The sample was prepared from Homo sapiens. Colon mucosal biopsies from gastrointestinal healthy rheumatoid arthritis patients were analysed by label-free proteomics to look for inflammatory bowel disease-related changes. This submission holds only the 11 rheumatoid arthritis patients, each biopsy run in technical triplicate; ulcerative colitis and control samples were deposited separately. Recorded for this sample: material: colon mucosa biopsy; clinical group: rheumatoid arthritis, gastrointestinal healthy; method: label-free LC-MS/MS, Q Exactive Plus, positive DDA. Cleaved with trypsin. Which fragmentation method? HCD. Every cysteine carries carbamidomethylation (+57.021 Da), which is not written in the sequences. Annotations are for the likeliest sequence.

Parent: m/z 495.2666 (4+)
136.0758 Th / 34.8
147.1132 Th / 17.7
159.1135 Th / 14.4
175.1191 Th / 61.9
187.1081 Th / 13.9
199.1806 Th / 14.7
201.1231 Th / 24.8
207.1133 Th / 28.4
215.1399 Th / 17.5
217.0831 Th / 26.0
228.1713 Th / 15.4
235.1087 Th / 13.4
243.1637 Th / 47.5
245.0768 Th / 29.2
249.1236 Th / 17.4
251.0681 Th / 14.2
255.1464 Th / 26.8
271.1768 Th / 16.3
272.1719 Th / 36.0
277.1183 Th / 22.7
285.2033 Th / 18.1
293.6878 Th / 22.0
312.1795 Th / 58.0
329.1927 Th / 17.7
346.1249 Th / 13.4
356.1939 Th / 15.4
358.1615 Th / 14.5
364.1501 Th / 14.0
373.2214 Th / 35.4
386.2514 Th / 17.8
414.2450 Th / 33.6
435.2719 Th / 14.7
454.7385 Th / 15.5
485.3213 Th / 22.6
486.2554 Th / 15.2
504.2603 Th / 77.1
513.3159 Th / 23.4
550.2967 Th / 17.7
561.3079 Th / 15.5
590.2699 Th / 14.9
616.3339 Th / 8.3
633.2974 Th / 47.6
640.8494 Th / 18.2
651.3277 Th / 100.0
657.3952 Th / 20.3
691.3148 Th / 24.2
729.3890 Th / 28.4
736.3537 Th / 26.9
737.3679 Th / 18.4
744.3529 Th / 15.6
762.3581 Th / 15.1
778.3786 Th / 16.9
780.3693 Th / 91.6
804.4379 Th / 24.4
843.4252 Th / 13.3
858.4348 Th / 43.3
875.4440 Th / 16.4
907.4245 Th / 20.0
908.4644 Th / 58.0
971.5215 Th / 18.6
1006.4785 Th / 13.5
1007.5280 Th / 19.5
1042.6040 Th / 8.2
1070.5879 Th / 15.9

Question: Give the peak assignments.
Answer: y1 at 175.12, int. VT at 201.12, int. TD at 217.08, int. VK at 228.17, int. DE at 245.08, int. EF-CO at 249.12, y2-NH3 at 255.15, y2 at 272.17, int. EF at 277.12, b2 at 285.20, int. TDE at 346.12, y3-NH3 at 356.19, int. DEI at 358.16, y3 at 373.22, a3 at 386.25, b3 at 414.25, y7 2+ at 454.74, a4 at 485.32, b8 2+ at 486.26, y4 at 504.26, b4 at 513.32, y10-H2O 2+ at 616.33, y5 at 651.33, b6 at 729.39, y6-H2O at 762.36, y6 at 780.37, b7 at 858.43, y7 at 908.46, b8 at 971.52, y8 at 1007.53, b9 at 1070.59

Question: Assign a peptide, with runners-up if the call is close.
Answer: RKEVTDEIVKEFMTPR
Match probability: 99%
Other candidates: n/a

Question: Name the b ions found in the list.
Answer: b2, b3, b4, b6, b7, b8 and b9.

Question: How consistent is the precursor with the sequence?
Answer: +1.0 ppm, based on a calculated m/z of 495.2661.

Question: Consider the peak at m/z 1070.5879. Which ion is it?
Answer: It is b9 at m/z 1070.5879: the first 9 residues (RKEVTDEIV), charge 1+.

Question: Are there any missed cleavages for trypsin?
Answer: It contains 3, located after R1, K2 and K10.